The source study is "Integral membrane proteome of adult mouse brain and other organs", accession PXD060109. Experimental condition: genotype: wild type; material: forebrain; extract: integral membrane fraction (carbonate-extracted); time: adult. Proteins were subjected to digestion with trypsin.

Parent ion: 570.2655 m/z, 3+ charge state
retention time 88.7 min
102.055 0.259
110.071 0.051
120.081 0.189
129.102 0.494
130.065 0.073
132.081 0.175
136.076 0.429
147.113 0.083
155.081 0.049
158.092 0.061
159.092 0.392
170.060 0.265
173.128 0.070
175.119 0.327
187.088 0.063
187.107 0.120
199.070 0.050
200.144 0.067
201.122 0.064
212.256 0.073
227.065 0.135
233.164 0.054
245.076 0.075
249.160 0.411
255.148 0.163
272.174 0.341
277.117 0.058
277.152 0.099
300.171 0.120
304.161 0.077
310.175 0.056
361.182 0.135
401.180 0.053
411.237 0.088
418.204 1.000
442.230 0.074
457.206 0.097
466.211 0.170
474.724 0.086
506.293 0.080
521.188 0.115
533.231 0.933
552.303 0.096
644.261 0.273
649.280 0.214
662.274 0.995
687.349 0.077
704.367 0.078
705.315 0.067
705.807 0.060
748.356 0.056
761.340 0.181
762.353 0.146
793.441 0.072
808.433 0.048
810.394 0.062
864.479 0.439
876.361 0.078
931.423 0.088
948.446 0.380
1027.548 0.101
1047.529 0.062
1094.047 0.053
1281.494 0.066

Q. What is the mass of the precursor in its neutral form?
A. Neutral mass = 3 × (m/z − 1.00728) = 1707.775 Da.

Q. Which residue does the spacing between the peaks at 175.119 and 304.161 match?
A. The spacing of 129.042 matches glutamate (E), whose residue mass is 129.043.

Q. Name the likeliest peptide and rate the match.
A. WLKFEEDVEDGGER (secure)

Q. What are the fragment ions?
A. y4 (418.20) | y6 (662.27) | y5 (533.23) | Imm-W (159.09) | b7 (948.45) | a2 (272.17) | y1 (175.12) | y6-H2O (644.26) | Imm-E (102.06) | Imm-F (120.08) | y7 (761.34) | b7-NH3^2 (466.21) | ED-H2O internal (227.07) | y3 (361.18) | b2 (300.17) | FEED internal (521.19) | b7-NH3 (931.42) | b3-NH3 (411.24) | b7^2 (474.72) | y8 (876.36) | y2 (304.16) | b5-NH3 (687.35) | ED internal (245.08) | y12^2 (705.32) | y1-NH3 (158.09) | FE internal (277.12) | y4-NH3 (401.18)
Probable co-eluting peptide: LYAQLEIYK/2 at m/z 570.82, with y1 (147.11) | b2 (277.15) | y2 (310.18) | y4 (552.30) | y6 (793.44) | y7 (864.48) | y8 (1027.55)